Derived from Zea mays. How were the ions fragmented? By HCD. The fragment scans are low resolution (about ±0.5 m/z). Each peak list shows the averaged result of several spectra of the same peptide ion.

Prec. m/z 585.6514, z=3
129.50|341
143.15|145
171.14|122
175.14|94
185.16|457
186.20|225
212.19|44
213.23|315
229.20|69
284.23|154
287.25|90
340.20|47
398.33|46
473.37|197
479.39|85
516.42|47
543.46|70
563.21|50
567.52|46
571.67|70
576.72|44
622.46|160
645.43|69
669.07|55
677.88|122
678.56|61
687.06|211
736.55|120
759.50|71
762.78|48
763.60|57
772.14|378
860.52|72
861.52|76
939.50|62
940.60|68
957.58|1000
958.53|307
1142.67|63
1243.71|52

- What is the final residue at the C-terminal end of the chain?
  Arginine, written R.

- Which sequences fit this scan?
  LVAVETGKPTNGDAINR, probability 99%

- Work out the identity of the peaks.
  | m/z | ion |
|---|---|
| 175.14 | y1 |
| 185.16 | a2 |
| 213.23 | b2 |
| 284.23 | b3 |
| 473.37 | y4 |
| 479.39 | y9++ |
| 543.46 | y10++ |
| 622.46 | y12++ |
| 645.43 | y6 |
| 687.06 | y13++ |
| 736.55 | y14++ |
| 759.50 | y7 |
| 772.14 | y15++ |
| 860.52 | y8 |
| 939.50 | y9-H2O |
| 940.60 | y9-NH3 |
| 957.58 | y9 |
| 958.53 | y9 13C |
| 1142.67 | y11 |
| 1243.71 | y12 |

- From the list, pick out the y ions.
  y1, y4, y6, y7, y8, y9, y10, y11, y12, y13, y14 and y15.

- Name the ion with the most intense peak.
  m/z 957.58 is identified as y9, representing the last 9 residues (PTNGDAINR), charge 1+.

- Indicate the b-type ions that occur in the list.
  b2 and b3.

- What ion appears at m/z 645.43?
  The peak at m/z 645.43 is the ion y6, which here means the last 6 residues (GDAINR), charge 1+.